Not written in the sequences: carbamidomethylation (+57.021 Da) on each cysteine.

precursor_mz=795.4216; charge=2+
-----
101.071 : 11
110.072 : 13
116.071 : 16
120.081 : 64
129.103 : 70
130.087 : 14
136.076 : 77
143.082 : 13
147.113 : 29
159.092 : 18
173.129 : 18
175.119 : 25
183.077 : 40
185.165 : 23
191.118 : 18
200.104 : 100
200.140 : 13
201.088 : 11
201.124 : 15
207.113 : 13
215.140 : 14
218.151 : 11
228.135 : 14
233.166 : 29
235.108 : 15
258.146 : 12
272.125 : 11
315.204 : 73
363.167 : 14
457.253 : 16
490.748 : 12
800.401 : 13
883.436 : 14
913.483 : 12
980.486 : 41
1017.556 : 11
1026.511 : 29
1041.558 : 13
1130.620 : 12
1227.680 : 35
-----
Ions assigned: 200.104 (b(2)), 136.076 (imm(Y)), 315.204 (y(3)), 129.103 (y(1)-H2O), 183.077 (b(2)-NH3), 1227.680 (y(12)), 147.113 (y(1)), 201.124 (y(2)-NH3), 130.087 (y(1)-NH3), 363.167 (b(3)), 200.140 (y(2)-H2O), 1130.620 (y(11)), 218.151 (y(2)), 101.071 (imm(Q)), 272.125 (PSS internal)
First choice: AQYPSSVLMNAIPAK (confidence 90%)
Modifications: none; Monoisotopic mass: 1588.8283 Da; Precursor error: +0.2 ppm; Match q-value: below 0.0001; Neutral mass: 1588.829 Da

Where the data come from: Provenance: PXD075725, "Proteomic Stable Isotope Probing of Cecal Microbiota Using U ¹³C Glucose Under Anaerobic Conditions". Conditions of this sample: organism: mouse cecal microbiota; treatment: 100% U-13C glucose labelling; medium: deoxygenated M9 medium with 0.3 g/L sodium thioglycolate; setting: anaerobic incubation. Digest: trypsin. Acquisition details: instrument Orbitrap Fusion Lumos, fragmentation HCD.